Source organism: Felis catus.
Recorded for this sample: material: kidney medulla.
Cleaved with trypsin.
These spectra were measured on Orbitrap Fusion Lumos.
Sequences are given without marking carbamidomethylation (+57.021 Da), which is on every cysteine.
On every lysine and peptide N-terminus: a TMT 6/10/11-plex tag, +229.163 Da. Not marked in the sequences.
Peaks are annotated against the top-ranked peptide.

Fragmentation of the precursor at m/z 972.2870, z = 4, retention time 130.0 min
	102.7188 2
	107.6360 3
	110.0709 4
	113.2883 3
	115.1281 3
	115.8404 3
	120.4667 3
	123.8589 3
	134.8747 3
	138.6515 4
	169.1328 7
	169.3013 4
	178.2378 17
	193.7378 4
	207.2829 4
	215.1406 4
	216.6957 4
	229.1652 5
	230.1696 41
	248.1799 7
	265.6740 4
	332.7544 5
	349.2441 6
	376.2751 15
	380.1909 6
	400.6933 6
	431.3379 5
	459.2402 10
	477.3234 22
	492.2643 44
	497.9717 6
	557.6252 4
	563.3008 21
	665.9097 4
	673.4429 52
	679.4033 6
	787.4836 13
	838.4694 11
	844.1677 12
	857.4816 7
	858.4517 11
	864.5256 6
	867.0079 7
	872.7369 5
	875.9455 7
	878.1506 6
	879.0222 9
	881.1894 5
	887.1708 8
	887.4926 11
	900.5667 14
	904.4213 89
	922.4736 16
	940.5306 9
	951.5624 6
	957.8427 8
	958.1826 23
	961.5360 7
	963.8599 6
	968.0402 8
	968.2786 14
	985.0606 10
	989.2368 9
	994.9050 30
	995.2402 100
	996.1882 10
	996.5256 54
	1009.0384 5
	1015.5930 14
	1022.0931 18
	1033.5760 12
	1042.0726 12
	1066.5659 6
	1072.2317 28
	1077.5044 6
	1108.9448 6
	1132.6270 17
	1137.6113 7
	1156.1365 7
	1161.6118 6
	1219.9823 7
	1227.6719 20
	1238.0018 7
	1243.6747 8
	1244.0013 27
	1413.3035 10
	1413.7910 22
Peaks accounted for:
m/z 376.2751: y1
m/z 477.3234: y2
m/z 673.4429: y4
m/z 787.4836: y5
m/z 900.5667: y6
m/z 1015.5930: y7
m/z 1227.6719: y9
m/z 1022.0931: y14 2+
m/z 994.9050: y20 3+
m/z 492.2643: b2
m/z 563.3008: b3
m/z 904.4213: b6
m/z 922.4736: b12 2+
m/z 957.8427: b19 3+
m/z 996.1882: b20 3+
m/z 349.2441: a1
m/z 940.5306: PNLEKE internal
m/z 230.1696: whole tag
m/z 958.1826: b19 3+ isotope
m/z 995.2402: y20 3+ isotope
Likeliest peptide: FDAPEDPNLEKEPLTKFPDDINPVTK
Estimated confidence: 90%
Chemical formula: C166[13C]16H285N35[15N]4O53
Precursor mass error: -0.9 ppm
Matched intensity: 50%
Source protein: Succinate dehydrogenase assembly factor 4, mitochondrial (SDHAF4, A0ABI7XTY1)
Species: Felis catus
Observed mass: 3885.119 Da